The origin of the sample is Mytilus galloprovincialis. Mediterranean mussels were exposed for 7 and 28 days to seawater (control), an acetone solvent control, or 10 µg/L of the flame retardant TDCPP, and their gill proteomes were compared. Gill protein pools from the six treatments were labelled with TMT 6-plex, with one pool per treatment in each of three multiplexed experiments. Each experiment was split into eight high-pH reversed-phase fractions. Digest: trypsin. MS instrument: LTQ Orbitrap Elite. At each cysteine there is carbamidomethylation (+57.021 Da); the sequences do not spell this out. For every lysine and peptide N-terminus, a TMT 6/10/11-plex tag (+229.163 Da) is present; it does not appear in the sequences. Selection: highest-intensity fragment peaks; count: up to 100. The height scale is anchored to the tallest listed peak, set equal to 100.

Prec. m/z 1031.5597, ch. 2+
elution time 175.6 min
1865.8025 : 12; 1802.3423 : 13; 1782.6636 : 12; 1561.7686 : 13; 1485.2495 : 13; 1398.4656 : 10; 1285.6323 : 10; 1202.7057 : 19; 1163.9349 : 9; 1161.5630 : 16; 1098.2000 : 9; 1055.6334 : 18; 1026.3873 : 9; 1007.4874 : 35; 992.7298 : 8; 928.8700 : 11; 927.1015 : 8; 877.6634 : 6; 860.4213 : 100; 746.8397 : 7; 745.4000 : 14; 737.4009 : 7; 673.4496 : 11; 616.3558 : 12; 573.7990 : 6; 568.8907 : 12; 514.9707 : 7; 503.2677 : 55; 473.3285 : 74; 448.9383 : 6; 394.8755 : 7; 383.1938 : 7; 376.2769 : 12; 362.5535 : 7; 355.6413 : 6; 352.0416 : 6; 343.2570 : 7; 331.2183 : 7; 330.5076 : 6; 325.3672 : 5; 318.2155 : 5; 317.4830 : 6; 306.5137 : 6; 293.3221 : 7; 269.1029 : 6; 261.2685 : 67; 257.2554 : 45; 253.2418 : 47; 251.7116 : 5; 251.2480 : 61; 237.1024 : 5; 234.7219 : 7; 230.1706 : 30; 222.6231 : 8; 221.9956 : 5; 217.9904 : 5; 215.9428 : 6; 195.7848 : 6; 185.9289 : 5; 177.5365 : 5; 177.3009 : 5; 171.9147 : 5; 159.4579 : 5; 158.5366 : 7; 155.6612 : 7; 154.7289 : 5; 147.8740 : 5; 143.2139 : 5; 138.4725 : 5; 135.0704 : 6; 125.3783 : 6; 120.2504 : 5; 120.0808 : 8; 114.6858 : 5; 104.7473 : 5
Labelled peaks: b6 at 860.4213 | y2 at 473.3285 | b3 at 503.2677 | b7 at 1007.4874 | tag ion at 230.1706 | y9 at 1202.7057 | y8 at 1055.6334 | b9 at 1161.5630 | b5 at 745.4000 | b4 at 616.3558 | y1 at 376.2769 | y4 at 673.4496 | imm F at 120.0808 | b1 at 331.2183 | int. PGLD at 383.1938
Top candidate: TGDIEDFPGLDSLPK, 0.99
Modified residues: only the fixed ones
Formula: C87[13C]8H150N18[15N]2O30
Calculated monoisotopic mass: 2061.1036 Da
Intensity explained: 40%
Backbone bonds with an ion: 10 of 14
Organism: Mytilus galloprovincialis
Neutral mass: 2061.105 Da
Order taken from the database: G2-D3, P8-G9, L10-D11, S12-L13